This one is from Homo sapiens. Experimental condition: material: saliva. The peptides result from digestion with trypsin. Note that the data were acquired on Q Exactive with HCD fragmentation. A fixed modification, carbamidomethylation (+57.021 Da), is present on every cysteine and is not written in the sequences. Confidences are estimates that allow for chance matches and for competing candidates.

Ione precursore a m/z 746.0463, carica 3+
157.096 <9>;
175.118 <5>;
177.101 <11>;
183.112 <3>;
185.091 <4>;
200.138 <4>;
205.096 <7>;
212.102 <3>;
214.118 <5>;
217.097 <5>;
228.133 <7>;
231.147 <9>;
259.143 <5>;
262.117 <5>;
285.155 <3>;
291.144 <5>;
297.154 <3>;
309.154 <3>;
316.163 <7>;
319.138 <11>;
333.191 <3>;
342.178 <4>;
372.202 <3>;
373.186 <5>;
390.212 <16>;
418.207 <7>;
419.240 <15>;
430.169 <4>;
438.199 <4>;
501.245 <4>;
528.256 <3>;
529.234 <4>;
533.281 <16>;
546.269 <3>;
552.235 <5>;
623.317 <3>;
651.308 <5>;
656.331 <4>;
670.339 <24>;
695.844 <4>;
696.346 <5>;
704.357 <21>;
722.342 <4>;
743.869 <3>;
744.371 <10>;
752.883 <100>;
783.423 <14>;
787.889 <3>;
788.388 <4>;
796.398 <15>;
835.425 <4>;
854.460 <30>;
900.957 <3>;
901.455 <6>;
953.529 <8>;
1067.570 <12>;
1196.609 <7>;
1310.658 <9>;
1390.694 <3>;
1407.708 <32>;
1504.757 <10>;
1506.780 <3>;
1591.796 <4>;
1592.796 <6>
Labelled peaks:
175.118	y1 +R
419.240	y3 +PF
533.281	y4 +N
670.339	y5 +H
783.423	y6 +I
854.460	y7 +A
953.529	y8 +V
1067.570	y9 +N
1196.609	y10 +E
1310.658	y11 +N
1407.708	y12 +P
704.357	y12^2
1504.757	y13 +P
752.883	y13^2
1591.796	y14 +S
796.398	y14^2
205.096	b2 +GF
262.117	b3 +G
319.138	b4 +G
418.207	b5 +V
546.269	b6 +Q
695.844	y12-17^2
744.371	y13-17^2
787.889	y14-17^2
900.957	y16-18^2
901.455	y16-17^2
528.256	b6-18
529.234	b6-17
177.101	a2
291.144	a4
390.212	a5
157.096	internal GV
185.091	internal SP
200.138	internal VQ-28
212.102	internal PN
214.118	internal NV
228.133	internal VQ
285.155	internal GVQ
309.154	internal PPN
342.178	internal GGVQ
438.199	internal PPNE
552.235	internal PPNEN
651.308	internal PPNENV
696.346	y12-17^2 M+1
788.388	y14-17^2 M+1
1592.796	y14 M+1
Proposed peptide: GFGGVQVSPPNENVAIHNPFR, probability 99%
Modifications: none
Molecular formula: C100H150N30O29
Calculated mass: 2235.1185 Da
Mass error: -0.6 ppm
Share of listed intensity explained: 87%
Neutral mass: 2235.117 Da